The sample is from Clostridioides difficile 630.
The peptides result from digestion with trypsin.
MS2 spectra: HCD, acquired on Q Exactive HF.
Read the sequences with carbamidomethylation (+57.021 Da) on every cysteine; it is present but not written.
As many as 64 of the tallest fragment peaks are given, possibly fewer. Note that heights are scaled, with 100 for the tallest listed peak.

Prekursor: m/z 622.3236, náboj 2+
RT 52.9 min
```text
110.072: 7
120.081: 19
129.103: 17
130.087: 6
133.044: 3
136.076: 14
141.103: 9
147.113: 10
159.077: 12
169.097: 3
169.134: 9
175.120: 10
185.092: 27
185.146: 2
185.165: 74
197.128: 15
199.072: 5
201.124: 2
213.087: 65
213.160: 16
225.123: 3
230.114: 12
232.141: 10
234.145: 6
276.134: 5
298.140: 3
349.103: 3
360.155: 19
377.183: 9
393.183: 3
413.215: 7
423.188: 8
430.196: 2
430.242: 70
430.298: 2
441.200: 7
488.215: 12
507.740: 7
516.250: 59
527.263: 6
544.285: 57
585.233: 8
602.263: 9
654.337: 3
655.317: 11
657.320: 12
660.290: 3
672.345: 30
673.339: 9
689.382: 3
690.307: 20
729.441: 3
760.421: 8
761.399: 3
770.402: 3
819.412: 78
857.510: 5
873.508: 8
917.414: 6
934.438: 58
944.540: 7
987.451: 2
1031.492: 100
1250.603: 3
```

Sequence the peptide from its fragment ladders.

With m/z 622.3236 and charge 2+, the precursor has a neutral mass of 1242.633 Da.

The y series goes from the C-terminus, and its starting value is water plus a proton (19.018):
y1 175.120: +156.102 = R
y2 232.141: +57.021 = G
y4 430.242: +198.101 = perhaps P + T (order unknown)
y5 544.285: +114.043 = N
y6 672.345: +128.060 = Q
y7 819.412: +147.067 = F
y8 934.438: +115.026 = D
y9 1031.492: +97.054 = P
Last y ion to whole peptide (MH+): 212.15 = perhaps L/I + V (order unknown)

These singly charged ions give only part of the sequence: [212.15]PDFQN[198.101]GR.

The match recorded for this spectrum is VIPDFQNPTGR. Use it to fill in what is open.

212.15 = VI (calculated 212.152)
198.101 = PT (calculated 198.100)
The whole peptide comes to 1242.636 Da, against 1242.633 measured.

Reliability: 0.99
Annotated peaks: 175.120 -> y1, 232.141 -> y2, 430.242 -> y4, 544.285 -> y5, 672.345 -> y6, 819.412 -> y7, 934.438 -> y8, 1031.492 -> y9, 516.250 -> y9^2, 213.160 -> b2, 413.215 -> y4-17, 527.263 -> y5-17, 654.337 -> y6-18, 655.317 -> y6-17, 917.414 -> y8-17, 507.740 -> y9-17^2, 185.165 -> a2, 159.077 -> internal TG, 185.092 -> internal PD-28, 213.087 -> internal PD, 276.134 -> internal FQ, 360.155 -> internal PDF, 488.215 -> internal PDFQ, 602.263 -> internal PDFQN, 120.081 -> imm. F